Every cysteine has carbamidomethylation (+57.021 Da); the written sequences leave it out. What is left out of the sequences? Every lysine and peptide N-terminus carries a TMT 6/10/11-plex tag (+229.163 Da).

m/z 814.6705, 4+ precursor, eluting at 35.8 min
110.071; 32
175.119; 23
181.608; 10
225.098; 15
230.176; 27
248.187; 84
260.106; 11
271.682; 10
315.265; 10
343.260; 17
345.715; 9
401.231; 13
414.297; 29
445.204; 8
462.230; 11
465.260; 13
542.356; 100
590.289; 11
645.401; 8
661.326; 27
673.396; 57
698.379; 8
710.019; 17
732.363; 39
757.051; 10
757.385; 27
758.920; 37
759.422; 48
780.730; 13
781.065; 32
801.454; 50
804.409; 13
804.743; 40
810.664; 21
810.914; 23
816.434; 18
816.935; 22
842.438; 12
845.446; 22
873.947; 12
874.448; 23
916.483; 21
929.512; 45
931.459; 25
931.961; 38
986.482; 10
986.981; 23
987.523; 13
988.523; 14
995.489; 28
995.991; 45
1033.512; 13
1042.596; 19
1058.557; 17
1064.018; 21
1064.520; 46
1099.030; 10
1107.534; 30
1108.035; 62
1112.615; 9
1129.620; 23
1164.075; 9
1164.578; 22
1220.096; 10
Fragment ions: 929.512 -> y9 | 1042.596 -> y10 | 343.260 -> b1 | 1107.534 -> b18++ | 1164.075 -> b19++ | 816.935 -> y16-H2O++ | 1220.096 -> y23-NH3++ | 315.265 -> a1 | 110.071 -> imm(H) | 1108.035 -> b18++ iso1 | 1164.578 -> b19++ iso1
Peptide matches: {"ICSLPLFPDMTTADADHVITALQQLAGQ": 0.60, "another sequence or form": 0.40}
Measured neutral mass: 3254.653 Da

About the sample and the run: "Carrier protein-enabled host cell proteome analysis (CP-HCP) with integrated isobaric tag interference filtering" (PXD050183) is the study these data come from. organism=Escherichia coli. Enzymatic digestion was performed using trypsin. The peptide ions were fragmented by HCD; the mass spectrometer was Orbitrap Fusion.